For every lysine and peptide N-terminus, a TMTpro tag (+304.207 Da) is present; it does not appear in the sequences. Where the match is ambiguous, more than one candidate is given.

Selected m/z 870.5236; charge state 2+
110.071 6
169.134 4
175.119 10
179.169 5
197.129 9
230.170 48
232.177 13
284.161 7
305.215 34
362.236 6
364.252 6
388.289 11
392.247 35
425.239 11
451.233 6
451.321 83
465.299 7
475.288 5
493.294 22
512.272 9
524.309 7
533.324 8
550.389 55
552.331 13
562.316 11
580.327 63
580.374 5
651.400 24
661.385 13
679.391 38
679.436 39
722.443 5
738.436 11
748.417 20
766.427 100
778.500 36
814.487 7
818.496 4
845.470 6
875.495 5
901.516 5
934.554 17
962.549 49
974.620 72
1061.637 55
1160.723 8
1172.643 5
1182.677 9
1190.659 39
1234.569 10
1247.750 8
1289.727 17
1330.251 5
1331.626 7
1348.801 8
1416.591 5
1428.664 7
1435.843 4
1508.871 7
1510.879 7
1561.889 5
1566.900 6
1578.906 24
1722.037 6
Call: STSVSPVVEVK - confident
Modified residues: only the fixed ones
Chemical formula: C65[13C]14H136N14[15N]4O24
Monoisotopic mass: 1739.0326 Da
Share of listed intensity explained: 74%
Backbone bonds with an ion: 9 of 10
Protein: SH3 domain-binding protein 4 (Sh3bp4, Q921I6)
Precursor neutral mass: 1739.033 Da
Residues whose order the peaks leave open: P6-V7
Matched peaks:
451.321: y1+
550.389: y2+
679.436: y3+
778.500: y4+
974.620: y6+
1160.723: y8+
1247.750: y9+
1348.801: y10+
392.247: b1+
493.294: b2+
580.327: b3+
679.391: b4+
766.427: b5+
962.549: b7+
1190.659: b9+
1289.727: b10+
475.288: b2-H2O+
562.316: b3-H2O+
661.385: b4-H2O+
748.417: b5-H2O+
845.470: b6-H2O+
1172.643: b9-H2O+
364.252: a1+
465.299: a2+
552.331: a3+
651.400: a4+
738.436: a5+
934.554: a7+
169.134: PV-CO internal
197.129: PV internal
284.161: VSP internal
425.239: PVVE internal
524.309: PVVEV internal
305.215: cleaved tag

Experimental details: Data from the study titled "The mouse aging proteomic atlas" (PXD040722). This sample is of Mus musculus origin. Proteomic atlas of aging across eight mouse tissues (aorta, brain, heart, kidney, liver, lung, gastrocnemius muscle, abdominal skin) from male mice aged 6, 15, 24 and 30 months, with 4 biological replicates per age. Whole-tissue lysates and, for five tissues, a low-soluble protein-enriched fraction were analysed with TMT16plex labelling, so each multiplexed run combines all ages. Conditions of this sample: strain: C57BL/6J; genotype: wild type; mixed in run: ages 6, 15, 24 and 30 months. Digestion: trypsin. Which instrument? Orbitrap Fusion Lumos.